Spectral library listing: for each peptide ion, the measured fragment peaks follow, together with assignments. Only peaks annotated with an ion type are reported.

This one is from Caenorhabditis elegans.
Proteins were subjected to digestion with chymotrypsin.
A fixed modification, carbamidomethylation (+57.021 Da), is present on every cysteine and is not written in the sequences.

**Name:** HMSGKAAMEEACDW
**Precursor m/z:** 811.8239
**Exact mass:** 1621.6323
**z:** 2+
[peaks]
m/z 159.092, Int. 39 = imm(W)
m/z 205.098, Int. 23 = y1
m/z 232.075, Int. 18 = int. AC
m/z 241.112, Int. 32 = a2
m/z 259.092, Int. 16 = int. EE
m/z 261.091, Int. 15 = int. ME
m/z 269.107, Int. 100 = b2
m/z 274.120, Int. 17 = int. AAM
m/z 276.066, Int. 71 = int. CD
m/z 302.114, Int. 12 = y2-H2O
m/z 320.125, Int. 39 = y2
m/z 347.102, Int. 14 = int. ACD
m/z 356.139, Int. 12 = b3
m/z 390.134, Int. 14 = int. MEE
m/z 413.163, Int. 14 = b4
m/z 480.158, Int. 15 = y3
m/z 541.255, Int. 25 = b5
m/z 594.285, Int. 29 = b6-H2O
m/z 612.293, Int. 12 = b6
m/z 683.331, Int. 32 = b7
m/z 814.374, Int. 21 = b8
m/z 943.417, Int. 21 = b9
m/z 1072.459, Int. 27 = b10
m/z 1125.493, Int. 13 = b11-H2O
m/z 1143.497, Int. 24 = b11
m/z 1354.546, Int. 13 = y12
Estimated probability: 99%